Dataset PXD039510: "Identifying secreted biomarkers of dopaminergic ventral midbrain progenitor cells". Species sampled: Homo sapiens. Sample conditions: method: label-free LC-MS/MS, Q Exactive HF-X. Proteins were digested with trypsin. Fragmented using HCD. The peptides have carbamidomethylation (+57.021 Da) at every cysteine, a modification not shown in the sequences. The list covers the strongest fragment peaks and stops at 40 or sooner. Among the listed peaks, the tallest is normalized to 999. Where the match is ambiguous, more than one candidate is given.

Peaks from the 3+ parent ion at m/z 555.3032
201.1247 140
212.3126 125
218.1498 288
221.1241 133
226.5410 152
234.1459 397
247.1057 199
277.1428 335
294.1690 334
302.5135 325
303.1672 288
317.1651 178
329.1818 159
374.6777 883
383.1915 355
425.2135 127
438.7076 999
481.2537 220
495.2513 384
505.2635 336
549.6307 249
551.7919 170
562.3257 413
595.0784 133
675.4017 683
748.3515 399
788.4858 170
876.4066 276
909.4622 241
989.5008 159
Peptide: HRPNQDQILTNLSK
Certainty: very high, 99%
Monoisotopic mass: 1662.8802 Da; Precursor mass error: +4.6 ppm; Explained intensity: 72%; Backbone bonds with an ion: 8 of 13; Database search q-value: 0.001; Measured neutral mass: 1662.888 Da; Stretches of unproven order: H1-R2, P3-N4, T10-L12, S13-K14
Assignments: 234.1459 -> y2; 562.3257 -> y5; 675.4017 -> y6; 788.4858 -> y7; 294.1690 -> b2; 505.2635 -> b4; 317.1651 -> b5^2; 748.3515 -> b6; 374.6777 -> b6^2; 876.4066 -> b7; 438.7076 -> b7^2; 989.5008 -> b8; 495.2513 -> b8^2; 551.7919 -> b9^2; 277.1428 -> b2-NH3; 549.6307 -> precursor-NH3^3; 201.1247 -> internal-LS; 329.1818 -> internal-LTN